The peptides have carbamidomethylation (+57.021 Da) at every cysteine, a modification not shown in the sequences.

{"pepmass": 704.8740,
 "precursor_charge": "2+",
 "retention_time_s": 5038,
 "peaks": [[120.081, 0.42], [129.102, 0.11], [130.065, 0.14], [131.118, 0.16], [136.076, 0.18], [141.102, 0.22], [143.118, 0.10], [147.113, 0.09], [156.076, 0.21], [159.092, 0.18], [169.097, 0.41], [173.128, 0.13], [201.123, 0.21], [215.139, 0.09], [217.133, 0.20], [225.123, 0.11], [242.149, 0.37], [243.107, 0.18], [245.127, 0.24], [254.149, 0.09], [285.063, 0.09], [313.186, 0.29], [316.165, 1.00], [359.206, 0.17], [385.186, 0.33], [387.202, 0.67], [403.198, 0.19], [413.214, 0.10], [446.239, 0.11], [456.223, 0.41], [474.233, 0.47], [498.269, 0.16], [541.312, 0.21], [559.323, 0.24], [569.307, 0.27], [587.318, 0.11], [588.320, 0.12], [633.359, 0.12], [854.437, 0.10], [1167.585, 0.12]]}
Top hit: IQALEAELQAVSH
Confidence: very high, 99%
Modifications: none
Chemical formula: C61H101N17O21
Error: -1.7 ppm
Backbone bonds with an ion: 6 of 12
Protein match: Golgin subfamily A member 3 (GOLGA3, Q08378)
Protein's organism: Homo sapiens
Observed mass: 1407.733 Da
Cleavage: one end was not made by the enzyme
Explained peaks: 156.08 y1, 225.12 b2-NH3, 242.15 b2, 243.11 y2, 313.19 b3, 413.21 y4, 854.44 y8, 1167.59 y11

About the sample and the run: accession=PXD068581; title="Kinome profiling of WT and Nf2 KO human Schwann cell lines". Sampled organism(s): Homo sapiens. Recorded for this sample: strain: hTERT ipn02.3 2lambda Schwann cell line; material: cultured Schwann cells; genotype: NF2 knockout; clone: NF2 knockout clone 3; medium: DMEM with 10% fetal bovine serum; extract: multiplexed kinase inhibitor bead (MIB) enrichment. Digestion of the proteins employed trypsin. Fragmentation: HCD; instrument: Q Exactive HF.